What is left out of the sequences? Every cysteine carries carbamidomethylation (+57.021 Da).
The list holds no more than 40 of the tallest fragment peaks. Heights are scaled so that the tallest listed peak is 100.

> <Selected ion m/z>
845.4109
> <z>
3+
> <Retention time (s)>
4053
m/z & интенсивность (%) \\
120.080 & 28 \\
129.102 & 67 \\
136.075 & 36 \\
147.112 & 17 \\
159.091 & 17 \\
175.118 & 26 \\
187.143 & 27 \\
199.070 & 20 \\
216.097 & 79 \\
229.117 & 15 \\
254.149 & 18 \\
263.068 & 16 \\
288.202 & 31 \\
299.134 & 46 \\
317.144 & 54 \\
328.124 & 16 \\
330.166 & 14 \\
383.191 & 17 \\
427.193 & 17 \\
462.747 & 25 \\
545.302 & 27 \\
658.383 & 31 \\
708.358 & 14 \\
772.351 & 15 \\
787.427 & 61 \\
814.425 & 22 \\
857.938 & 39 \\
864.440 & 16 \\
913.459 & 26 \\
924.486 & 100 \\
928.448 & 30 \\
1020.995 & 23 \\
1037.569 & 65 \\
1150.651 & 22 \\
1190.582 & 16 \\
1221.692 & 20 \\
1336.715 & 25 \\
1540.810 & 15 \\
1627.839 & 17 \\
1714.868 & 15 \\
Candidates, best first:
1. TNTLDM[Oxidation]QSSGFDALLHEIQEIR - 0.99
Intensity explained: 71%
Organism: Homo sapiens
Precursor neutral mass: 2533.211 Da
Peak annotations:
y7: 924.49
b2: 216.10
y8: 1037.57
y6: 787.43
b3: 317.14
b3-H2O: 299.13
y15^2: 857.94
y2: 288.20
y5: 658.38
immonium F: 120.08
y4: 545.30
y1: 175.12
y16-NH3^2: 913.46
y11: 1336.72
y7^2: 462.75
y14^2: 814.43
y9: 1150.65
y10: 1221.69
b2-NH3: 199.07
y14: 1627.84
internal-DM[Oxidation]: 263.07
y15: 1714.87
internal-LD: 229.12
y13: 1540.81
internal-TLD: 330.17

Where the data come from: Sample source (organism): Homo sapiens. Experimental condition: clinical group: histologically normal; time: fetal; material: heart; extract: basic reversed-phase peptide fractionation; method: basic reversed-phase fractionation, LTQ Orbitrap Elite; fraction: 12. The proteins underwent trypsin digestion. Fragmented using HCD.